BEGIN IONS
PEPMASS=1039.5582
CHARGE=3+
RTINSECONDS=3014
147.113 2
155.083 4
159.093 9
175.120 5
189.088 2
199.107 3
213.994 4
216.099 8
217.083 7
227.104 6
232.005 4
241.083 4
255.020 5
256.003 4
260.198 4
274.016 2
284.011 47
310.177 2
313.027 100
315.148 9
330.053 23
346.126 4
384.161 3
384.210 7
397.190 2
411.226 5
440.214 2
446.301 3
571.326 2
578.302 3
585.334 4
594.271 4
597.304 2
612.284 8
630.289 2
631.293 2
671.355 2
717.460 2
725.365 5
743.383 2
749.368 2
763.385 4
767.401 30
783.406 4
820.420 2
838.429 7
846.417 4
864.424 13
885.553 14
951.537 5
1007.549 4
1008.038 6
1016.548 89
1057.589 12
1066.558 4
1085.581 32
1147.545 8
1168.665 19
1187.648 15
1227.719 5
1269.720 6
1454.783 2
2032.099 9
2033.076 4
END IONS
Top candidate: SVREVWQSLPPGPTQGQTPGEPAASLSVLK, probability 0.90
Modified residues: none
Intensity explained: 35%
Protein's organism: Homo sapiens
Observed mass: 3115.653 Da
Fragment ions: 147.113 [y1], 260.198 [y2], 446.301 [y4], 717.460 [y7], 885.553 [y9], 1168.665 [y12], 1269.720 [y13], 1454.783 [y15], 2032.099 [y21], 1016.548 [y21(2+)], 571.326 [b5], 1085.581 [b9], 783.406 [y16-17(2+)], 1007.549 [y21-18(2+)], 1008.038 [y21-17(2+)], 1057.589 [a9], 159.093 [immonium W]

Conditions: Species sampled: Homo sapiens. Digestion enzyme: trypsin. The spectra were recorded with HCD fragmentation.